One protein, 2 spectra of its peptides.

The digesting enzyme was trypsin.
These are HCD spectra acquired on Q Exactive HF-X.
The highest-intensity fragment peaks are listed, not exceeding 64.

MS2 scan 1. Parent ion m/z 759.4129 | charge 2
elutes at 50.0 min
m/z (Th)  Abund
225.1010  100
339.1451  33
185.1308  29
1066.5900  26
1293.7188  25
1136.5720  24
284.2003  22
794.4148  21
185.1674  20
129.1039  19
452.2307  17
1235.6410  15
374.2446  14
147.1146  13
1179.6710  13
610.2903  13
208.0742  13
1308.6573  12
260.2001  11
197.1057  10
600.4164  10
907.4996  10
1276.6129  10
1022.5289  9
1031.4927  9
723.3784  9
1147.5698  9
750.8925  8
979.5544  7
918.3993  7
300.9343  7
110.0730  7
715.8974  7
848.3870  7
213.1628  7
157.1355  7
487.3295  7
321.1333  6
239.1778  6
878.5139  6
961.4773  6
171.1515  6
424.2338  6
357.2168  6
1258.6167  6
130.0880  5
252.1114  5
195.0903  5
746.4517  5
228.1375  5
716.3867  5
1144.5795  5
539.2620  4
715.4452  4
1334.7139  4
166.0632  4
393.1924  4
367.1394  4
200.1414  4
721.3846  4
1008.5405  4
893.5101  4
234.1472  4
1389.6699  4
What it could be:
1. SHNLSTYDLLNIK, probability 99%
Interpreted peaks:
* 225.1010 = b2
* 339.1451 = b3
* 1066.5900 = y9
* 1293.7188 = y11
* 129.1039 = y1-18
* 452.2307 = b4
* 374.2446 = y3
* 147.1146 = y1
* 1179.6710 = y10
* 260.2001 = y2
* 197.1057 = a2
* 600.4164 = y5
* 1031.4927 = b9
* 750.8925 = precursor-17^2+
* 979.5544 = y8
* 918.3993 = b8
* 110.0730 = H immonium
* 715.8974 = y12^2+
* 487.3295 = y4
* 321.1333 = b3-18
* 878.5139 = y7
* 424.2338 = a4
* 357.2168 = y3-17
* 1258.6167 = b11
* 130.0880 = y1-17
* 252.1114 = HN internal
* 228.1375 = NL internal
* 1144.5795 = b10
* 539.2620 = b5
* 715.4452 = y6
* 393.1924 = b7-18^2+
* 200.1414 = NL-28 internal

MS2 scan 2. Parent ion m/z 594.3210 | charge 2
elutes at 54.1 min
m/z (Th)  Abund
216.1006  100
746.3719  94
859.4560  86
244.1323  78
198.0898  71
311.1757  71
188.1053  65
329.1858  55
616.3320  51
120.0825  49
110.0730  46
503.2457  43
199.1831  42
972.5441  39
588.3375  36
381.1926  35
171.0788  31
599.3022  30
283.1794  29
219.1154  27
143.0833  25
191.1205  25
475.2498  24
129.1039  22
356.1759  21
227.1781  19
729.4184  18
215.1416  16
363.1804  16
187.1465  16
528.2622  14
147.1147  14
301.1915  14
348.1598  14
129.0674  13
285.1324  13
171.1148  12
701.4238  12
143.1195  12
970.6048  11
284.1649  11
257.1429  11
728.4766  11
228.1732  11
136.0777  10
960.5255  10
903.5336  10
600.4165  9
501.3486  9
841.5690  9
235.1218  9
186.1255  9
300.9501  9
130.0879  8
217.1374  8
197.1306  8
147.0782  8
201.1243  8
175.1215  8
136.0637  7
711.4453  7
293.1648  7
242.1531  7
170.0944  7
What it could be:
1. NTIIFAFHPQ, probability 99%
Interpreted peaks:
* 216.1006 = b2
* 746.3719 = y6
* 859.4560 = y7
* 244.1323 = y2
* 198.0898 = b2-18
* 311.1757 = b3-18
* 188.1053 = a2
* 329.1858 = b3
* 120.0825 = F immonium
* 110.0730 = H immonium
* 503.2457 = FAFH internal
* 199.1831 = II-28 internal
* 972.5441 = y8
* 381.1926 = y3
* 599.3022 = y5
* 219.1154 = FA internal
* 191.1205 = FA-28 internal
* 356.1759 = AFH internal
* 227.1781 = II internal
* 215.1416 = TI internal
* 363.1804 = y3-18
* 187.1465 = TI-28 internal
* 528.2622 = y4
* 301.1915 = a3
* 129.0674 = y1-18
* 235.1218 = HP internal
* 197.1306 = TI-18 internal
* 147.0782 = y1

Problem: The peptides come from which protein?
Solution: Aldehyde-alcohol dehydrogenase (adhE, A0AB35G039, Leuconostoc gelidum).

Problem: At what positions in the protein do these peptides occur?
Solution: NTIIFAFHPQ (153-162), SHNLSTYDLLNIK (454-466).

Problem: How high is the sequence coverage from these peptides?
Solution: The peptides cover 23 of the 900 residues, i.e. 3%.